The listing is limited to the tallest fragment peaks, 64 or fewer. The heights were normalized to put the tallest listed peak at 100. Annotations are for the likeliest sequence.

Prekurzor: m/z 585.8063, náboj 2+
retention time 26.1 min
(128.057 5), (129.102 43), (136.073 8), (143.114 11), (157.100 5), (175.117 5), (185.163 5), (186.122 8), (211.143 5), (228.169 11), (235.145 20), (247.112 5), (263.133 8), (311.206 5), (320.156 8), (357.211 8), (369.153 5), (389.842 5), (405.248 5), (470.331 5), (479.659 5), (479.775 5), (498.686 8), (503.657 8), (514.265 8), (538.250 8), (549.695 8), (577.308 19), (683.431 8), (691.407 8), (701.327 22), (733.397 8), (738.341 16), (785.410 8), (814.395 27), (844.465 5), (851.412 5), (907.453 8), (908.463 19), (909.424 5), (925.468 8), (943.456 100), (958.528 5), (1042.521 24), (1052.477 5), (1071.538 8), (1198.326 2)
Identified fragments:
| m/z | ion |
|---|---|
| 175.117 | y1+ +R |
| 538.250 | y4+ +EFS |
| 701.327 | y5+ +Y |
| 814.395 | y6+ +I |
| 943.456 | y7+ +E |
| 1042.521 | y8+ +V |
| 228.169 | b2+ +KV |
| 357.211 | b3+ +E |
| 211.143 | b2-NH3+ |
| 577.308 | parent-NH3++ |
| 136.073 | imm Y |
Leading candidate: KVEIYEFSR, highly likely, 90%
PTMs: none
Calculated mass: 1169.6081 Da
Error: -8.6 ppm
Matched intensity: 43%
Observed mass: 1169.598 Da

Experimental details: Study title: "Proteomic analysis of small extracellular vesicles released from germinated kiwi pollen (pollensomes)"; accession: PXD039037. Sampled organism(s): Actinidia chinensis. The sample: material: extracellular vesicles from pollen; treatment: germinated pollen; medium: germination medium (10% sucrose, boric acid, calcium nitrate). Digestion enzyme: trypsin. Instrument | TripleTOF 6600.